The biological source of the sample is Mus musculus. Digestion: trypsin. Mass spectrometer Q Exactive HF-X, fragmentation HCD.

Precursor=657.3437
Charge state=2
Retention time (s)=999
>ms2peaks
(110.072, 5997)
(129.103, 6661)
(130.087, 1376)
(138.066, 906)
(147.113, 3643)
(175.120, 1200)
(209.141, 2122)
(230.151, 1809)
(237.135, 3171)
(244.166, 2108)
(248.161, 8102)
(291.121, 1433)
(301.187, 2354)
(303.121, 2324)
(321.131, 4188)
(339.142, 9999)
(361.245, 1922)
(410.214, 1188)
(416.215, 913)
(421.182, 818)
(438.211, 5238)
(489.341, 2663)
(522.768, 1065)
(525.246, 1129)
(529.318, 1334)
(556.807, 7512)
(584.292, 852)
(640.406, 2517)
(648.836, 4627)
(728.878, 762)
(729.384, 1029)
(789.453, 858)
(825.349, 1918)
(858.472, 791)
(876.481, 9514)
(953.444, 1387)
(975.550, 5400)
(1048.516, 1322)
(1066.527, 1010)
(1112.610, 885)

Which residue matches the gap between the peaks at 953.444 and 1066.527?
Peak-to-peak difference 113.083; matches leucine or isoleucine (L/I), residue mass 113.084.

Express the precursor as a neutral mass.
It is 1312.673 Da, since (m/z − 1.00728) × 2 gives that value.

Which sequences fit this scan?
NSHVSQGDKITK
Certainty: 99%

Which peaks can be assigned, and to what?
110.072 (imm(H)), 129.103 (y1-H2O), 130.087 (y1-NH3), 147.113 (y1), 209.141 (HV-CO internal), 230.151 (y2-H2O), 237.135 (HV internal), 248.161 (y2), 321.131 (b3-H2O), 339.142 (b3), 361.245 (y3), 410.214 (a4), 421.182 (b4-NH3), 438.211 (b4), 489.341 (y4), 525.246 (b5), 556.807 (y10²⁺), 584.292 (b11²⁺), 648.836 (prec-NH3²⁺), 789.453 (y7), 825.349 (b8), 858.472 (y8-H2O), 876.481 (y8), 953.444 (b9), 975.550 (y9), 1048.516 (b10-H2O), 1066.527 (b10), 1112.610 (y10)

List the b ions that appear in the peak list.
b3, b4, b5, b8, b9, b10 and b11.

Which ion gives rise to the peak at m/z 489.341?
Assignment for m/z 489.341: y4, i.e. the last 4 residues (KITK), charge 1+.